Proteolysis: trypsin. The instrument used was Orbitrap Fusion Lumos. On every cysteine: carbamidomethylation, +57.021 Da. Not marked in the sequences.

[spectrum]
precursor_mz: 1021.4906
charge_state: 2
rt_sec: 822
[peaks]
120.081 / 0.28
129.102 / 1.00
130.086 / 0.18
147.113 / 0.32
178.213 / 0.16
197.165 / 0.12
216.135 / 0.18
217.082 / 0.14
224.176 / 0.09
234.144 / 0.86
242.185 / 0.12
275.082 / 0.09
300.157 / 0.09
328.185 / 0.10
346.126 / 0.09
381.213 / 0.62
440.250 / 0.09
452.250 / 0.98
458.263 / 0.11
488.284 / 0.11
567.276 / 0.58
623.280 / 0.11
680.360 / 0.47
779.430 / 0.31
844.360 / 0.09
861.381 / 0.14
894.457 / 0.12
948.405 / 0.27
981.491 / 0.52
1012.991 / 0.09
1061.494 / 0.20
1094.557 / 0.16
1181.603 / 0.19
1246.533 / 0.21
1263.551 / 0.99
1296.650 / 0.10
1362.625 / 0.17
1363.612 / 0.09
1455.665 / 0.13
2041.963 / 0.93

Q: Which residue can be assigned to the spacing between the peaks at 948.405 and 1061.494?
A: Spacing 113.089 -> leucine or isoleucine (L/I), residue mass 113.084.

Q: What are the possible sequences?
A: KLSEECNSLSDVLDAFSK 0.99

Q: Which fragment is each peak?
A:
imm(F) 120.081
y1-H2O 129.102
y1-NH3 130.086
y1 147.113
y2-H2O 216.135
internal-SE 217.082
b2-H2O 224.176
y2 234.144
b2 242.185
internal-CN 275.082
internal-LDA 300.157
internal-DVL 328.185
internal-SEE 346.126
y3 381.213
b4-H2O 440.250
y4 452.250
b4 458.263
y5 567.276
b11-H2O^2+ 623.280
y6 680.360
y7 779.430
b7-NH3 844.360
b7 861.381
y8 894.457
b8 948.405
y9 981.491
b9 1061.494
y11 1181.603
b11-NH3 1246.533
b11 1263.551
b12 1362.625
y13 1455.665
p 2041.963

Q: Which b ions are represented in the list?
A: b2, b4, b7, b8, b9, b11 and b12.

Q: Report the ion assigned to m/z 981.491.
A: The ion y9 gives the peak at m/z 981.491; it corresponds to the last 9 residues (SDVLDAFSK), charge 1+.